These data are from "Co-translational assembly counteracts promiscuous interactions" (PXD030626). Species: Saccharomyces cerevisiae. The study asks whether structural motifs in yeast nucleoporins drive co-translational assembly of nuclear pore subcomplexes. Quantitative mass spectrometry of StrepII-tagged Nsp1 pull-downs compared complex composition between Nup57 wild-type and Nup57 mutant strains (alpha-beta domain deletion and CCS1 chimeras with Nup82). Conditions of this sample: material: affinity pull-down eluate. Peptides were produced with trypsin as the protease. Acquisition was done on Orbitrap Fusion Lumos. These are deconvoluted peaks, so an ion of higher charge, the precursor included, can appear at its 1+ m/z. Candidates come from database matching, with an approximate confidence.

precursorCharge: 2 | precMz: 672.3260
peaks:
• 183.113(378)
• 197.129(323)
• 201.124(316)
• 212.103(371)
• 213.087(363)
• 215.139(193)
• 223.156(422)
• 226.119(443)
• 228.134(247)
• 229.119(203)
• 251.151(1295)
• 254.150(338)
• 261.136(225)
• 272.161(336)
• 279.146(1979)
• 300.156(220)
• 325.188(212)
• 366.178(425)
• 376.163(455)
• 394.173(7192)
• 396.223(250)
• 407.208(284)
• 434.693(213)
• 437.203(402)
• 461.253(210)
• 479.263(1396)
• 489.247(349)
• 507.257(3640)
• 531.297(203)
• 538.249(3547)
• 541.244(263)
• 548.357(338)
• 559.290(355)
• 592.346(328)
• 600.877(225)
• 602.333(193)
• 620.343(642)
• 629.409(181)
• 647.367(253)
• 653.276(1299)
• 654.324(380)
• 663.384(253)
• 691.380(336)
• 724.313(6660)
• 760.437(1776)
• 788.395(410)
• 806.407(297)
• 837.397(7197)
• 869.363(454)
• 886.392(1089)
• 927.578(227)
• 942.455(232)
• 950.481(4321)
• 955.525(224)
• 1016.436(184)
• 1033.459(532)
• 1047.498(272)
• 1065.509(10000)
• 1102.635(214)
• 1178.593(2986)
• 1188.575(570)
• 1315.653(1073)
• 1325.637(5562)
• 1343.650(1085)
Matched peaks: y(9) 1065.509, y(7) 837.397, b(3) 394.173, y(6) 724.313, y(8) 950.481, b(4) 507.257, y(4) 538.249, y(10) 1178.593, b(2) 279.146, a(4) 479.263, y(5) 653.276, a(2) 251.151, precursor 1343.650, b(5) 620.343, b(3)-H2O 376.163, a(3) 366.178, b(7)-H2O 788.395, b(4)-H2O 489.247, b(6) 691.380, a(5) 592.346, internal LD-CO 201.124, b(7) 806.407, y(3) 407.208, y(9)-H2O 1047.498, a(6) 663.384, b(2)-H2O 261.136, internal IAD 300.156, internal LD 229.119, b(5)-H2O 602.333
Match: [+27.9949]-HLDLIADMMTR 0.85
Modifications: formylation on the N-terminus
Error: +0.1 ppm
Explained intensity: 75%
Bond coverage: 8 of 10
Stretches of unproven order: M9-R11